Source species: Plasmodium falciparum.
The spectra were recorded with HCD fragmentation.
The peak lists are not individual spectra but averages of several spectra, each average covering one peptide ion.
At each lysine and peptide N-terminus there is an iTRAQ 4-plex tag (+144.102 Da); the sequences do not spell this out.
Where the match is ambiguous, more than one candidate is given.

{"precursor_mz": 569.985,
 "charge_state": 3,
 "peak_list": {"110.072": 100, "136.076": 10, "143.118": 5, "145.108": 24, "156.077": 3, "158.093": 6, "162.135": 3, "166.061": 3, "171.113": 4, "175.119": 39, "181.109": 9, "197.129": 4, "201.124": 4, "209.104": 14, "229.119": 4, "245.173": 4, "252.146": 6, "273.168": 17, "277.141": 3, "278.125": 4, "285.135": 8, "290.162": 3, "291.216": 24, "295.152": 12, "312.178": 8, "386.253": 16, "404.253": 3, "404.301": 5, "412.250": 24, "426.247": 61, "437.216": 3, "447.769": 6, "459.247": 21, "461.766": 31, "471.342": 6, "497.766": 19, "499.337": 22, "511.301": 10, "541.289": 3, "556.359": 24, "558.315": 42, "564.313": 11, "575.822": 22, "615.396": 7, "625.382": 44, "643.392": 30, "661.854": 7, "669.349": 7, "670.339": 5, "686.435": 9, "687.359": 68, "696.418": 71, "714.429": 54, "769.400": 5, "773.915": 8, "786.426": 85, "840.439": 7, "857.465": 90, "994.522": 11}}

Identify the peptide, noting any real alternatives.
QLLGSAHAVEVFHR
Posterior probability: 99%
Competing matches: -

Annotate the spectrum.
110.072 is imm H, 143.118 is LG-CO internal, 145.108 is whole tag, 158.093 is y1-NH3, 171.113 is LG internal, 175.119 is y1, 181.109 is AH-CO internal, 201.124 is VE-CO internal, 209.104 is AH internal, 229.119 is VE internal, 245.173 is a1, 273.168 is b1, 285.135 is FH internal, 295.152 is y2-NH3, 312.178 is y2, 386.253 is b2, 426.247 is b7++, 437.216 is HAVE internal, 459.247 is y3, 461.766 is b8++, 471.342 is a3, 497.766 is y8++, 499.337 is b3, 511.301 is b9++, 541.289 is y4-NH3, 556.359 is b4, 558.315 is y4, 564.313 is parent-NH3+++, 575.822 is b10++, 615.396 is a5, 625.382 is b5-H2O, 643.392 is b5, 661.854 is y12++, 669.349 is y5-H2O, 686.435 is a6, 687.359 is y5, 696.418 is b6-H2O, 714.429 is b6, 769.400 is y6-NH3, 786.426 is y6, 840.439 is y7-NH3, 857.465 is y7, 994.522 is y8